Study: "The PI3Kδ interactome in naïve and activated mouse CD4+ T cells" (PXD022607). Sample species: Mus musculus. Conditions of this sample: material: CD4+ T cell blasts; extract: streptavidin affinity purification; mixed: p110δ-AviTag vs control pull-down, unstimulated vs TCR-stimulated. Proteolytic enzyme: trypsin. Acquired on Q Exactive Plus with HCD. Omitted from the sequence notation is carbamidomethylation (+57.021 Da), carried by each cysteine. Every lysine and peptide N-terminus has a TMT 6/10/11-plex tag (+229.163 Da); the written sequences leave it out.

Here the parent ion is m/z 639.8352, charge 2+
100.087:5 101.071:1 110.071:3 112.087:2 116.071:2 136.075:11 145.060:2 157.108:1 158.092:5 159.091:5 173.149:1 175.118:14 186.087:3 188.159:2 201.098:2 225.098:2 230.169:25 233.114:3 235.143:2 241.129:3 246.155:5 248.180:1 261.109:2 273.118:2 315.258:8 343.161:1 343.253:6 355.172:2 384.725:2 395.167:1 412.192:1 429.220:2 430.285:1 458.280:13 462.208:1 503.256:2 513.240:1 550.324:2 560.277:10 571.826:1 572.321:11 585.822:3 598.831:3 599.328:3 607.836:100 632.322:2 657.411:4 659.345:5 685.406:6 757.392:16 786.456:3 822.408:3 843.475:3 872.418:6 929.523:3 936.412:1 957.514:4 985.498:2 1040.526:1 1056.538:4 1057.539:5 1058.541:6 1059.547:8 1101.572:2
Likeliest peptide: IDGGITGNM[Oxidation]R 0.99
Modifications: oxidation on M9
Precursor mass error: -3.3 ppm
Share of listed intensity explained: 65%
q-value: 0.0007
Protein match: Chromodomain-helicase-DNA-binding protein 4 (Chd4, Q6PDQ2)
Fragment annotation: 175.118 -> y1, 936.412 -> y9, 343.253 -> b1, 458.280 -> b2, 572.321 -> b4, 685.406 -> b5, 786.456 -> b6, 843.475 -> b7, 957.514 -> b8, 157.108 -> y1-H2O, 158.092 -> y1-NH3, 429.220 -> y4-CH4SO, 757.392 -> y8-CH4SO, 872.418 -> y9-CH4SO, 315.258 -> a1, 430.285 -> a2, 657.411 -> a5, 929.523 -> a8, 607.836 -> p-CH4SO++, 273.118 -> int TGN, 343.161 -> int DGGI, 112.087 -> imm R-NH3, 230.169 -> cleaved tag